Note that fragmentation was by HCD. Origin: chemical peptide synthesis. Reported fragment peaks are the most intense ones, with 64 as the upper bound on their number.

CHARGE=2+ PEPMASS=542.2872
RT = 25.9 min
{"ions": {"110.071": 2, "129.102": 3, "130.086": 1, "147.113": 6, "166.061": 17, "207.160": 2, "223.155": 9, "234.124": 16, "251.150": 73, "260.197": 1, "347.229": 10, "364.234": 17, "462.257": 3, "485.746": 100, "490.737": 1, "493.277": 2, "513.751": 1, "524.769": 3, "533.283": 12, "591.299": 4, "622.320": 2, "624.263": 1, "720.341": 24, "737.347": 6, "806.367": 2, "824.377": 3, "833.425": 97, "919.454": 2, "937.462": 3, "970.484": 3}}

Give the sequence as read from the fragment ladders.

The precursor ion (m/z 542.2872, charge 2+) has a neutral mass of 1082.560 Da.

y-ion ladder, read starting at the C-terminus, from H2O plus a proton (19.018):
y1 147.113: +128.095 = K
y2 260.197: +113.084 = L/I
y3 347.229: +87.032 = S
y4 462.257: +115.028 = D
y5 591.299: +129.042 = E
y6 720.341: +129.042 = E
y7 833.425: +113.084 = L/I
y8 970.484: +137.059 = H
Intact peptide (MH+) less the final y ion: 113.08 = L/I

b ions, from the N-terminus, starting at a proton (1.007):
b2 251.150: +250.143 = tentatively H + L/I, order unknown
b3 364.234: +113.084 = L/I
b4 493.277: +129.043 = E
b5 622.320: +129.043 = E
b6 737.347: +115.027 = D
b7 824.377: +87.030 = S
b8 937.462: +113.085 = L/I
Subtracting water and the last b ion from MH+: 128.09 = K

The peptide assignment is IHIEEDSLK, for which the calculated mass is 1082.561 Da. Note that the steps do not separate L from I.

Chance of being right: 0.99
Peak annotations: 147.113 y1, 260.197 y2, 347.229 y3, 462.257 y4, 591.299 y5, 720.341 y6, 833.425 y7, 970.484 y8, 485.746 y8^2, 251.150 b2, 364.234 b3, 493.277 b4, 622.320 b5, 737.347 b6, 824.377 b7, 937.462 b8, 129.102 y1-H2O, 130.086 y1-NH3, 806.367 b7-H2O, 919.454 b8-H2O, 223.155 a2, 533.283 p-H2O^2, 110.071 immonium H